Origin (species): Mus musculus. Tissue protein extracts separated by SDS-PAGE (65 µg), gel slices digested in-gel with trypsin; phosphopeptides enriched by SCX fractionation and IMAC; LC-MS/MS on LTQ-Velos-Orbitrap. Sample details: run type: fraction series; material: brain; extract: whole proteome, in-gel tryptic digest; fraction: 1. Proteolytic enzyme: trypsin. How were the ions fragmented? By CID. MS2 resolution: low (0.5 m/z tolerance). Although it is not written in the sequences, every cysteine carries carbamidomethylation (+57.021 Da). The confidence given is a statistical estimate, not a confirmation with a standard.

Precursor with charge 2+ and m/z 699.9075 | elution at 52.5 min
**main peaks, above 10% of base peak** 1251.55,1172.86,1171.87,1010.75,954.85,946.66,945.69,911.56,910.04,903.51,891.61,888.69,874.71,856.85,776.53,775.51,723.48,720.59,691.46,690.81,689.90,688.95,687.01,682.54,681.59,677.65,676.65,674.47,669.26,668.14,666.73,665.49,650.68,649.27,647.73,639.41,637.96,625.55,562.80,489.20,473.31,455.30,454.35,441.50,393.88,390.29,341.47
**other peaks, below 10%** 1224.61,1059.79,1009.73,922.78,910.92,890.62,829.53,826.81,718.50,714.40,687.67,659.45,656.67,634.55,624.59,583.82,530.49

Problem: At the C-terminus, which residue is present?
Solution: It is arginine (R).

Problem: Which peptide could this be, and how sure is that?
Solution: VQIIGLGTQVSQR (99%)

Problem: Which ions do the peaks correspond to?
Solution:
- b7, 681.59
- y7, 775.51
- precursor-H2O^2+, 690.81
- y9, 945.69
- y9 isotope, 946.66
- y11, 1171.87
- b4, 454.35
- y9^2+, 473.31
- y11 isotope, 1172.86
- y3, 390.29
- y8, 888.69
- b3, 341.47
- y4, 489.20
- y12^2+, 650.68
- b6, 624.59
- b10, 1009.73
- y6, 718.50
- b12, 1224.61

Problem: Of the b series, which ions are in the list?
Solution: b3, b4, b6, b7, b10 and b12.

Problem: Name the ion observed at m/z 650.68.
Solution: What appears at m/z 650.68 is y12^2+, namely the last 12 residues (QIIGLGTQVSQR), charge 2+.